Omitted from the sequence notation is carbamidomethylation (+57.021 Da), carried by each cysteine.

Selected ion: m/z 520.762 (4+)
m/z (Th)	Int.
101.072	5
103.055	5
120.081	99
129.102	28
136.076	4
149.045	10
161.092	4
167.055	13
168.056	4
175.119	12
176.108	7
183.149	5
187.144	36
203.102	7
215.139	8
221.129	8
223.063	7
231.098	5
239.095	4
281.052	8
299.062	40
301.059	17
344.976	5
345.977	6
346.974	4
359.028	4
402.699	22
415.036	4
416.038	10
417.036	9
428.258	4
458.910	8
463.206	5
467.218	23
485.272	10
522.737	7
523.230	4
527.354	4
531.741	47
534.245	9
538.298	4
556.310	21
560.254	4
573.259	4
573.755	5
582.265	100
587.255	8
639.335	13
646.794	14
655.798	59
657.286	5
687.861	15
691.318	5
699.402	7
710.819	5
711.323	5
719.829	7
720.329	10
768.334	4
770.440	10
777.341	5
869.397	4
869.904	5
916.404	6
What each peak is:
101.07: immonium Q
120.08: immonium F
175.12: y1
187.14: a2
203.10: TE-CO internal
215.14: b2
231.10: TE internal
402.70: y6++
463.21: y3
467.22: y7++
522.74: y8-H2O++
523.23: y8-NH3++
527.35: b5
531.74: y8++
534.25: y4
573.26: y9-H2O++
573.76: y9-NH3++
582.27: y9++
646.79: y10-H2O++
655.80: y10++
691.32: y11++
699.40: b7
710.82: y12-H2O++
711.32: y12-H2O++ isotope
719.83: y12++
720.33: y12++ isotope
768.33: y13-H2O++
770.44: b8
777.34: y13++
869.40: y15++
869.90: y15++ isotope
916.40: y7-NH3
Candidates, best first:
  TIKALDGAFTEENRAQCR, 99%
Modified residues: only the fixed ones | Molecular formula: C86H142N28O30S | Monoisotopic mass: 2079.0167 Da | Intensity explained: 65% | Bonds covered: 13 of 17 | From protein: Talin-1 (TLN1, Q9Y490) | Position in protein: 1542-1559 | Taxon: Homo sapiens | Stretches of unproven order: T1-I2, A4-L5, N13-R14, Q16-C17

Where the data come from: Source species: Homo sapiens. Sample details: material: peripheral blood mononuclear cells; treatment: inflammatory stimulation plus dexamethasone; extract: cytoplasmic proteins. The enzyme used for digestion was trypsin. Fragmentation method: HCD.